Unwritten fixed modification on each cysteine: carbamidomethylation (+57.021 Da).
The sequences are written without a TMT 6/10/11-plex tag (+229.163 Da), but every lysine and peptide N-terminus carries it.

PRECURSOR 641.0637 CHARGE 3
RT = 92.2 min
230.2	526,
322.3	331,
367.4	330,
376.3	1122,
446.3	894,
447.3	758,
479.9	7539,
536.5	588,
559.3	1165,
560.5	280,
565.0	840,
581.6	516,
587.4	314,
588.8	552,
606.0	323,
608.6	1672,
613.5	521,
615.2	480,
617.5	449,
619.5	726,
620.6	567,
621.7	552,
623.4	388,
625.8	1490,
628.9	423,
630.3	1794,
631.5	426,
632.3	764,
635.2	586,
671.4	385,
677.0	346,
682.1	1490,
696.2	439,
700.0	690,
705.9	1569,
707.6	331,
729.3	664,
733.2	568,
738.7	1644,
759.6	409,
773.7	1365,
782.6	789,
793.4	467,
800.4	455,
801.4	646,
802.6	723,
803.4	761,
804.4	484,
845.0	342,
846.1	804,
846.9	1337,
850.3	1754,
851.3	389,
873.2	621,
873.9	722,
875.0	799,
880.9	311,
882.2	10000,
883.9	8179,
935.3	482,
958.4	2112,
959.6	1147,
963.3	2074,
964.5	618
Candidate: SELFSGLPQKK 99%
Mods: only the fixed ones
Chemical formula: C80[13C]12H152N17[15N]3O23
Calculated monoisotopic mass: 1920.1653 Da
Explained intensity: 34%
Cleavages seen: 7 of 10
Precursor neutral mass: 1920.169 Da
Residues the ladder does not order: S1-E2, P8-K10
Interpreted peaks:
230.2	526 "?",
322.3	331 "?",
367.4	330 "?",
376.3	1122 "y1",
446.3	894 "b2",
447.3	758 "?",
479.9	7539 "y4^2+",
536.5	588 "?",
559.3	1165 "b3",
560.5	280 "b3 M+1",
565.0	840 "y6^2+",
581.6	516 "?",
587.4	314 "?",
588.8	552 "?",
606.0	323 "?",
608.6	1672 "y7^2+",
613.5	521 "?",
615.2	480 "?",
617.5	449 "?",
619.5	726 "?",
620.6	567 "?",
621.7	552 "?",
623.4	388 "?",
625.8	1490 "?",
628.9	423 "?",
630.3	1794 "?",
631.5	426 "?",
632.3	764 "?",
635.2	586 "?",
671.4	385 "?",
677.0	346 "?",
682.1	1490 "y8^2+",
696.2	439 "?",
700.0	690 "?",
705.9	1569 "?",
707.6	331 "?",
729.3	664 "?",
733.2	568 "?",
738.7	1644 "y9^2+",
759.6	409 "?",
773.7	1365 "b10^2+",
782.6	789 "?",
793.4	467 "b5",
800.4	455 "?",
801.4	646 "?",
802.6	723 "?",
803.4	761 "?",
804.4	484 "?",
845.0	342 "?",
846.1	804 "?",
846.9	1337 "?",
850.3	1754 "b6",
851.3	389 "b6 M+1",
873.2	621 "?",
873.9	722 "?",
875.0	799 "?",
880.9	311 "?",
882.2	10000 "?",
883.9	8179 "?",
935.3	482 "?",
958.4	2112 "y4",
959.6	1147 "?",
963.3	2074 "b7",
964.5	618 "?"

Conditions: Biological source: Homo sapiens. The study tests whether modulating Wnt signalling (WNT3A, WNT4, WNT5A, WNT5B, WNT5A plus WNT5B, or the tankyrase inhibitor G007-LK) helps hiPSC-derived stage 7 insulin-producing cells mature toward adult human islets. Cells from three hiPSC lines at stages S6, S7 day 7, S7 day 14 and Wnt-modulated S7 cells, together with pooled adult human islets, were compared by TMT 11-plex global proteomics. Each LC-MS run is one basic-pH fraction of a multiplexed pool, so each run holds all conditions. Recorded for this sample: run type: fraction series; material: hiPSC-derived pancreatic endocrine cells and adult pancreatic islets (mixed in TMT pool); extract: basic pH reversed-phase peptide fraction. The digesting enzyme was trypsin. Mass spectrometer Orbitrap Fusion, fragmentation CID. Expect fragment mass errors of up to 0.5 m/z.